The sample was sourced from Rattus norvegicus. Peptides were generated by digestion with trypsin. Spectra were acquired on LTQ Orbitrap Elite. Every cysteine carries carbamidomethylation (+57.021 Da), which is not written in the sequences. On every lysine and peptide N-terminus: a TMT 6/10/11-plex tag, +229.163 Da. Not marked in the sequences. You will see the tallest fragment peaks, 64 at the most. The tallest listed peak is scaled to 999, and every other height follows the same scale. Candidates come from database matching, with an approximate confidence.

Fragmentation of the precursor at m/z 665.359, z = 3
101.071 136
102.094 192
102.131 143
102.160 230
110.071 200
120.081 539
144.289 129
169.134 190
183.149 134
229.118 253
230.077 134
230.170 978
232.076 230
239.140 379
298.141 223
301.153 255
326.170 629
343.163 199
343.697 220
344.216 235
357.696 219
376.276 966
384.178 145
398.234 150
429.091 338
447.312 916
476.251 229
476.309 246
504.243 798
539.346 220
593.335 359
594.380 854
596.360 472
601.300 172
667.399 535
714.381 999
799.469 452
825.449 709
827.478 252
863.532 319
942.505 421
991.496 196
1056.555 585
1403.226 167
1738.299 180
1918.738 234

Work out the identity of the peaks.
y1 376.276
y2 447.312
y3 594.380
y5 825.449
b1 344.216
b2 504.243
b3 601.300
b4 714.381
b5 827.478
b6 942.505
b7 1056.555
a2 476.251
a5 799.469
internal-ID 229.118
internal-DN 230.077
internal-CA 232.076
internal-IDN 343.163
immonium F 120.081
intact tag 230.170

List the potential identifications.
NCPLIDNICAFAK
Confidence: 0.99

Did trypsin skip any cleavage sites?
Missed sites: 0.

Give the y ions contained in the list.
y1, y2, y3 and y5.

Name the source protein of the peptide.
Long-chain-fatty-acid--CoA ligase 4 (Acsl4, O35547), residues 594 to 606.

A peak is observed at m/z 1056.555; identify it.
The ion b7 gives the peak at m/z 1056.555; it corresponds to the first 7 residues (NCPLIDN), charge 1+.